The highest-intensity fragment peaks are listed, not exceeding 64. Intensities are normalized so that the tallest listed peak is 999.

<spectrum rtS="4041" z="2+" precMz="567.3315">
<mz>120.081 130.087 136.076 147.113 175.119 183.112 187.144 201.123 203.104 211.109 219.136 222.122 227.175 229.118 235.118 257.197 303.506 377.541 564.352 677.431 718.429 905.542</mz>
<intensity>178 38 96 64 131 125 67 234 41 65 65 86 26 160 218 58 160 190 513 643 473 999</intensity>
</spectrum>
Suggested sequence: EVEVIYLLR
Assignment confidence: 99%
Alternatives: none
Molecular formula: C53H88N12O15
Calculated monoisotopic mass: 1132.6492 Da
Intensity explained: 62%
Bonds covered: 4 of 8
From protein: chorismate mutase (CHLRE_03g155200v5, A8J7L1)
Organism: Chlamydomonas reinhardtii
Residues whose order the peaks leave open: E1-V2, E3-V4, Y6-L8
Fragment assignments:
- imm. Y, 136.076
- y1, 175.119
- a2, 201.123
- b2-H2O, 211.109
- int. LL, 227.175
- b2, 229.118
- y4, 564.352
- y5, 677.431
- y7, 905.542

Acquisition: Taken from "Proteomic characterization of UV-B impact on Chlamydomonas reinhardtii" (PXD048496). Organism(s): Chlamydomonas reinhardtii. Sample details: material: cells, membrane-enriched pellet; treatment: UV-B; time: 16 h; medium: High Salt Medium. The enzyme used for digestion was trypsin. Run on Q Exactive HF.